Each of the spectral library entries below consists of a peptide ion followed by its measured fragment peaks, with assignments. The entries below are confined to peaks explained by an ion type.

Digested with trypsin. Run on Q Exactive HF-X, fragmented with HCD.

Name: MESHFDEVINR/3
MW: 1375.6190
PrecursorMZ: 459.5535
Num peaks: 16
104.055 50 immonium M
110.073 42 immonium H
120.083 100 immonium F
175.121 44 y1
233.098 12 a2
289.165 17 y2
336.135 12 internal ESH-H2O
354.144 8 internal ESH
402.251 40 y3
501.322 15 y4
515.267 24 y8 2+
558.783 9 y9 2+
614.301 14 y10-H2O 2+
630.366 17 y5
745.395 22 y6
892.464 29 y7
Confidence: 99%